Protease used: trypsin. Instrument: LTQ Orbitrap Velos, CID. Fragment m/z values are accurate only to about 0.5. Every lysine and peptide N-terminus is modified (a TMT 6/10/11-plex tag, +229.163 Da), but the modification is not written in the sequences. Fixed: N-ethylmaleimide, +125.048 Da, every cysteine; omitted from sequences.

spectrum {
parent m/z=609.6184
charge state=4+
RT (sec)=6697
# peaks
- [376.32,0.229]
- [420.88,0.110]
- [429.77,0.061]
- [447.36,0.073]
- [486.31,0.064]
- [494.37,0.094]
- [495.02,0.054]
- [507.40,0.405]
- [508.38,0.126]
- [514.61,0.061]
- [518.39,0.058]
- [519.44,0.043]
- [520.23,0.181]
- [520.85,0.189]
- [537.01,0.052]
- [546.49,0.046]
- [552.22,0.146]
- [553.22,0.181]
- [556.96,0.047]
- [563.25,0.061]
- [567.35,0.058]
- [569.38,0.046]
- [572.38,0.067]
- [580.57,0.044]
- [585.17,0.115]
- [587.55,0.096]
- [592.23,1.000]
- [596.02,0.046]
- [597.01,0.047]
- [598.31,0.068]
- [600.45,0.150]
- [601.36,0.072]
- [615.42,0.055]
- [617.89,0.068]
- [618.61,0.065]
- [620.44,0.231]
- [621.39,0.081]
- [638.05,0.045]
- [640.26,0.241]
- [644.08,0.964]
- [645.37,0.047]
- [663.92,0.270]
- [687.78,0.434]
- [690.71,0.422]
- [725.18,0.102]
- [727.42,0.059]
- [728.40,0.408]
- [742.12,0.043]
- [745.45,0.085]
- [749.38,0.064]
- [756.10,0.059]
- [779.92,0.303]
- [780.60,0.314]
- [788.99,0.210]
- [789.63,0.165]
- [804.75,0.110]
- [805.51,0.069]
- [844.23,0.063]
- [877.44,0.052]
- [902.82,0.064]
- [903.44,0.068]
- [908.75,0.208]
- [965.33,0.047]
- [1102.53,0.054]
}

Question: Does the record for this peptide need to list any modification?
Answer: No, none to report.

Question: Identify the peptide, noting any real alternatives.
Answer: TSLLTLEDVKQELMK
P(correct): 99%

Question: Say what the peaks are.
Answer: 376.32 y1 | 507.40 y2 | 620.44 y3 | 749.38 y4 | 877.44 y5 | 725.18 y8²⁺ | 789.63 y9²⁺ | 745.45 b5 | 494.37 b7²⁺ | 1102.53 b8 | 552.22 b8²⁺ | 779.92 b10²⁺ | 844.23 b11²⁺ | 908.75 b12²⁺ | 965.33 b13²⁺ | 592.23 b9-H2O²⁺ or y11-H2O³⁺ | 508.38 y2 M+1 | 621.39 y3 M+1

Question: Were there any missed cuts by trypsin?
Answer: n = 1; after K10.

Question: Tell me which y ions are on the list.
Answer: y1, y2, y3, y4, y5, y8 and y9.

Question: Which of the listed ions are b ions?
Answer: b5, b7, b8, b10, b11, b12 and b13.